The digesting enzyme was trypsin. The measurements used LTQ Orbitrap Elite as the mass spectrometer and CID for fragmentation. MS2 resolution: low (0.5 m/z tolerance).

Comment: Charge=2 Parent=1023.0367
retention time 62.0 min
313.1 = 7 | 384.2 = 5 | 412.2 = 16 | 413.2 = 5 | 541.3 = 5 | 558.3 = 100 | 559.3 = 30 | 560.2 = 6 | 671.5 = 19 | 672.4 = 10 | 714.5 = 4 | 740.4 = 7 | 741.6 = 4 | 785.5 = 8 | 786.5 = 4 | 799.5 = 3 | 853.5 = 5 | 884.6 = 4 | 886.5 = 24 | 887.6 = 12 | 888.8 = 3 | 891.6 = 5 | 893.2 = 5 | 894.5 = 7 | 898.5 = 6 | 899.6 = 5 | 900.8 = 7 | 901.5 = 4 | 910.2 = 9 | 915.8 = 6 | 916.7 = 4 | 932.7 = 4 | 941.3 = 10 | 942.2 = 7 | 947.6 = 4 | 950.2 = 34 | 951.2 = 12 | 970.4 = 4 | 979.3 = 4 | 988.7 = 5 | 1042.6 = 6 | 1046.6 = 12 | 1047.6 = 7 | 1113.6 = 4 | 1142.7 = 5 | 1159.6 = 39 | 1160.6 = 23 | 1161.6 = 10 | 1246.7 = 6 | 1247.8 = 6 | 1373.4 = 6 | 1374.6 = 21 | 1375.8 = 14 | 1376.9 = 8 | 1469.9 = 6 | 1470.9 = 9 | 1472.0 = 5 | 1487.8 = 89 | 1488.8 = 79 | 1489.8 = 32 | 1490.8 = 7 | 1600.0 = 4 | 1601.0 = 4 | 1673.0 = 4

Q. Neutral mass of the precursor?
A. Mass (neutral) 2044.059 Da, computed as (m/z − 1.00728) × 2.

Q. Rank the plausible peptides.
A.
#1 NFLAGSKDNVISQIPSQVQ - 0.99

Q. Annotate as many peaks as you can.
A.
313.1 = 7 none | 384.2 = 5 none | 412.2 = 16 none | 413.2 = 5 none | 541.3 = 5 y5-NH3 | 558.3 = 100 y5 | 559.3 = 30 y5 isotope | 560.2 = 6 none | 671.5 = 19 y6 | 672.4 = 10 y6 isotope | 714.5 = 4 none | 740.4 = 7 none | 741.6 = 4 none | 785.5 = 8 none | 786.5 = 4 none | 799.5 = 3 y7 | 853.5 = 5 none | 884.6 = 4 none | 886.5 = 24 y8 | 887.6 = 12 y8 isotope | 888.8 = 3 none | 891.6 = 5 none | 893.2 = 5 none | 894.5 = 7 none | 898.5 = 6 none | 899.6 = 5 none | 900.8 = 7 none | 901.5 = 4 none | 910.2 = 9 none | 915.8 = 6 none | 916.7 = 4 none | 932.7 = 4 none | 941.3 = 10 none | 942.2 = 7 none | 947.6 = 4 b9 | 950.2 = 34 b18++ | 951.2 = 12 none | 970.4 = 4 none | 979.3 = 4 none | 988.7 = 5 none | 1042.6 = 6 none | 1046.6 = 12 b10 | 1047.6 = 7 b10 isotope | 1113.6 = 4 none | 1142.7 = 5 b11-NH3 | 1159.6 = 39 b11 | 1160.6 = 23 b11 isotope | 1161.6 = 10 none | 1246.7 = 6 b12 | 1247.8 = 6 none | 1373.4 = 6 none | 1374.6 = 21 b13 | 1375.8 = 14 b13 isotope | 1376.9 = 8 none | 1469.9 = 6 b14-H2O | 1470.9 = 9 b14-NH3 | 1472.0 = 5 b14-NH3 isotope | 1487.8 = 89 b14 | 1488.8 = 79 b14 isotope | 1489.8 = 32 none | 1490.8 = 7 none | 1600.0 = 4 y15 | 1601.0 = 4 y15 isotope | 1673.0 = 4 none